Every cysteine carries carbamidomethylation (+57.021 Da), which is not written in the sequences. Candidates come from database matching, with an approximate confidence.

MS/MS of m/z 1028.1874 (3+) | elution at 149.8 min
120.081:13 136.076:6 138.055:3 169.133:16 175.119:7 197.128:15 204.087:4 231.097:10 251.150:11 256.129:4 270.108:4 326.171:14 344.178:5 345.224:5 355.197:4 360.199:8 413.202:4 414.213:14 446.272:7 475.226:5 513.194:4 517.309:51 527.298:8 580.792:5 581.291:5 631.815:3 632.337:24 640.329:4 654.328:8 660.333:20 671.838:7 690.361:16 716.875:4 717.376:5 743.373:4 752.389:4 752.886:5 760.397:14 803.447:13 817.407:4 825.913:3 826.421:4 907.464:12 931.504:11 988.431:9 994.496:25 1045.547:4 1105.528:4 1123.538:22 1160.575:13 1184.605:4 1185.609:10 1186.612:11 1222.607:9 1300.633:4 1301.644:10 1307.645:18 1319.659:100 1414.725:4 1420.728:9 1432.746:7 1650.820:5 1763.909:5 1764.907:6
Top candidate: IHYLYLQNN[Deamidated]FITELPVESFQN[Deamidated]ATGLR
P(correct): 0.95
Other candidates: none
Molecular formula: C142H212N34O43; Mass error: -1.4 ppm; Intensity explained: 86%; Bonds covered: 22 of 25; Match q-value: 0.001; Protein match: Prolargin (PRELP, P51888); Taxon: Homo sapiens; Precursor neutral mass: 3081.540 Da; Stretches of unproven order: I1-H2, T12-E13, G24-L25
Assignments: 120.081 -> imm. F, 136.076 -> imm. Y, 169.133 -> internal PV-CO, 175.119 -> y(1)+, 197.128 -> internal PV, 231.097 -> internal TE, 251.150 -> b(2)+, 326.171 -> internal PVE, 345.224 -> y(3)+, 413.202 -> internal PVES, 414.213 -> b(3)+, 446.272 -> y(4)+, 517.309 -> y(5)+, 527.298 -> b(4)+, 580.792 -> b(9)++, 581.291 -> b(9)++ isotope, 632.337 -> y(6)+, 654.328 -> b(10)++, 660.333 -> y(12)++, 690.361 -> b(5)+, 716.875 -> y(13)++, 717.376 -> y(13)++ isotope, 743.373 -> y(7)-NH3+, 752.389 -> b(12)-H2O++, 752.886 -> b(12)-H2O++ isotope, 760.397 -> y(7)+, 803.447 -> b(6)+, 825.913 -> b(13)++, 826.421 -> b(13)++ isotope, 907.464 -> y(8)+, 931.504 -> b(7)+, 994.496 -> y(9)+, 1045.547 -> b(8)+, 1105.528 -> y(10)-H2O+, 1123.538 -> y(10)+, 1160.575 -> b(9)+, 1222.607 -> y(11)+, 1301.644 -> y(12)-H2O+, 1307.645 -> b(10)+, 1319.659 -> y(12)+, 1414.725 -> y(13)-H2O+, 1420.728 -> b(11)+, 1432.746 -> y(13)+, 1650.820 -> b(13)+, 1763.909 -> b(14)+, 1764.907 -> b(14)+ isotope

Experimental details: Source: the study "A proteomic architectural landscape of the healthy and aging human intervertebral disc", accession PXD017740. Sampled organism(s): Homo sapiens. Experimental condition: material: intervertebral disc; extract: 4M guanidine hydrochloride extract, tryptic peptides; fraction: high pH reversed-phase fraction 2. enzyme=trypsin. Fragmentation was carried out by HCD, with Orbitrap Fusion Lumos as the instrument.